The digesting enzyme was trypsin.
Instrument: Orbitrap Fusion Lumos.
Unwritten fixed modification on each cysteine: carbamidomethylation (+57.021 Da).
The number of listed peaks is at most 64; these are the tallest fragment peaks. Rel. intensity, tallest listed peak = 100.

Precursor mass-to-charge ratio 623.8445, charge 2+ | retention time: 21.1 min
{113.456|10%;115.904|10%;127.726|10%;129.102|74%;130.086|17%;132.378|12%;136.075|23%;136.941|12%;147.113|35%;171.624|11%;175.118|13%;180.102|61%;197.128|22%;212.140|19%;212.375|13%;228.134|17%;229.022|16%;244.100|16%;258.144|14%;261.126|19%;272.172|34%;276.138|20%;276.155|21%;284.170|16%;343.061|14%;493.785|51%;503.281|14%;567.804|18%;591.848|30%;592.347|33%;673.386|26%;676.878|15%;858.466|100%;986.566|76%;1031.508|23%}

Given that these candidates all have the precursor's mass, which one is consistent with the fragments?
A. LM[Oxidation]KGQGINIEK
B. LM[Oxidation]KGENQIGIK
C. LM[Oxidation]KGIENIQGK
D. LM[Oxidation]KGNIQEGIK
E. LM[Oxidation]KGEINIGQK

Option A: LM[Oxidation]KGQGINIEK.

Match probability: 99%
Peak assignments: 147.113 y1, 276.155 y2, 503.281 y4, 673.386 y6, 986.566 y9, 493.785 y9^2, 261.126 b2, 129.102 y1-H2O, 130.086 y1-NH3, 258.144 y2-H2O, 197.128 b2-CH4SO, 591.848 prec-CH4SO^2, 228.134 internal-IN, 276.138 internal-M[Oxidation]K, 592.347 prec-CH4SO^2 iso1